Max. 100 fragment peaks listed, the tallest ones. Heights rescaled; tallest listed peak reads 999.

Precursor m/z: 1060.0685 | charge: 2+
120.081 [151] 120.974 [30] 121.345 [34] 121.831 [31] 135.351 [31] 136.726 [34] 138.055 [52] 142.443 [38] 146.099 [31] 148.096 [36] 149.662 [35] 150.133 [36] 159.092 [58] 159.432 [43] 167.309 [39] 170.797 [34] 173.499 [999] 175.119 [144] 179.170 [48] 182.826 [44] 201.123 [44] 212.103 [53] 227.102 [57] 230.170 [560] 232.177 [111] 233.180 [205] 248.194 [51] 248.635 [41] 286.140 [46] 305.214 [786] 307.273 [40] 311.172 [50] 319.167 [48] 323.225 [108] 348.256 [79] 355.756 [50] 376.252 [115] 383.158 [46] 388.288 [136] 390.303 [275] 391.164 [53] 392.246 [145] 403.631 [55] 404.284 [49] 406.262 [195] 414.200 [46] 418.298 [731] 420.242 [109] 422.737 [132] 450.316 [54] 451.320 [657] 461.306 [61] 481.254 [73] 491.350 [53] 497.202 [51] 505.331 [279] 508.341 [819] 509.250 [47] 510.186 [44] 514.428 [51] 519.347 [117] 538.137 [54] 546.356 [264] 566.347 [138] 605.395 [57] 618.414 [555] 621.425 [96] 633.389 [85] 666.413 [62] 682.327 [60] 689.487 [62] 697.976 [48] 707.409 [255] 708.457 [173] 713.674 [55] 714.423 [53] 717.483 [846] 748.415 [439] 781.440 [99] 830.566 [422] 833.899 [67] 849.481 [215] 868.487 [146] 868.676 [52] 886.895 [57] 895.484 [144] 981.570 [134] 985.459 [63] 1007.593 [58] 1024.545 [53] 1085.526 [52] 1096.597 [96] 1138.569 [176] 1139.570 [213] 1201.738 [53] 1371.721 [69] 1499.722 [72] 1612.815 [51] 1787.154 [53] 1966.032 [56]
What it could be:
1) [TMTpro]-LQSDFQDLC[Carbamidomethyl]SIGK[TMTpro] 0.99
Modifications: a TMTpro tag on the N-terminus, carbamidomethylation on C9 and a TMTpro tag on K13
Calculated monoisotopic mass: 2118.1276 Da
Precursor mass error: -2.4 ppm
Explained intensity: 39%
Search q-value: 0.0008
Precursor neutral mass: 2118.122 Da
Peak assignments: 451.320: y(1), 508.341: y(2), 621.425: y(3), 708.457: y(4), 868.487: y(5), 981.570: y(6), 1096.597: y(7), 1371.721: y(9), 418.298: b(1), 546.356: b(2), 633.389: b(3), 748.415: b(4), 895.484: b(5), 1138.569: b(7), 390.303: a(1), 605.395: a(3), 391.164: internal DFQ, 120.081: F immonium, 305.214: tag ion, 1139.570: b(7) iso1

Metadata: Source organism: Rattus norvegicus. Sample conditions: material: whole brain. Protease used: trypsin. Instrument used: Orbitrap Fusion. Fragmentation used: HCD.